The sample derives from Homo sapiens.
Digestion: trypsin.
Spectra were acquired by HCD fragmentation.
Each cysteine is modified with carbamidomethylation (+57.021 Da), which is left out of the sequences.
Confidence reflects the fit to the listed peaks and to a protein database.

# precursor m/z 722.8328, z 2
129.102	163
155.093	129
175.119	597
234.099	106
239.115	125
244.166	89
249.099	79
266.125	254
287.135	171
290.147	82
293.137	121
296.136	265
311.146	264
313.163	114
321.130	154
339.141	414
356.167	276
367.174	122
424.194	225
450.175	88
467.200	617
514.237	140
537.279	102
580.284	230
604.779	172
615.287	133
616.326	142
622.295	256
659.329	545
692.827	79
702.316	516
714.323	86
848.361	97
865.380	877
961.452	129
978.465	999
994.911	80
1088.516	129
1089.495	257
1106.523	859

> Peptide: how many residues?
Peptide length = 12 residues.

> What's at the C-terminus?
Arginine [R].

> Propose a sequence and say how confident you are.
(carb)-GTHQLYSTSHDR, probability 0.99

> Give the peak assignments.
- y1, 175.12
- int. TH, 239.12
- int. HQ, 266.13
- y2, 290.15
- a3, 311.15
- b3-H2O, 321.13
- b3, 339.14
- int. THQ, 367.17
- b4-NH3, 450.18
- b4, 467.20
- y4, 514.24
- b5, 580.28
- y5, 615.29
- y10++, 622.30
- y6, 702.32
- p-NH3++, 714.32
- y7-NH3, 848.36
- y7, 865.38
- y8, 978.47
- y9-H2O, 1088.52
- y9-NH3, 1089.50
- y9, 1106.52

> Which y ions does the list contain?
y1, y2, y4, y5, y6, y7, y8, y9 and y10.